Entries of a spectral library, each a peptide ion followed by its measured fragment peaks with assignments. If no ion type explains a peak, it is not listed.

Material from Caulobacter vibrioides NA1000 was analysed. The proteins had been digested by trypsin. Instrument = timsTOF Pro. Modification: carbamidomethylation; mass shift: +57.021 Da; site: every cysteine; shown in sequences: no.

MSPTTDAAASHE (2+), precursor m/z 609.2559
285.116	2	y2
367.168	1	internal-AASH
372.147	2	y3
415.180	5	internal-PTTD
443.185	4	y4
486.213	1	internal-PTTDA
514.223	6	y5
534.733	1	y11-H2O^2+
567.257	1	y6-H2O
585.256	4	y6
600.254	3	prec-H2O^2+
682.277	1	y7-H2O
700.289	11	y7
757.313	1	b8-H2O
801.334	10	y8
902.383	8	y9
981.424	13	y10-H2O
999.433	100	y10
1086.463	17	y11
How sure: 99%

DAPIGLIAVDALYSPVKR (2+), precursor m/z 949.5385
284.128	3	b3
303.210	2	y2
381.250	3	internal-PIGL
494.329	1	internal-PIGLI
499.337	3	y4
539.317	2	a6
549.295	2	b6-H2O
567.317	29	b6
586.370	4	y5
609.842	3	y11^2+
680.400	6	b7
749.423	3	y6
850.511	1	b9
862.505	2	y7
933.547	5	y8
1031.531	1	y9-NH3
1048.570	2	y9
1147.630	6	y10
1331.779	2	y12
1444.837	1	y13
1501.864	8	y14
1712.001	16	y16
1898.071	100	prec
How sure: 99%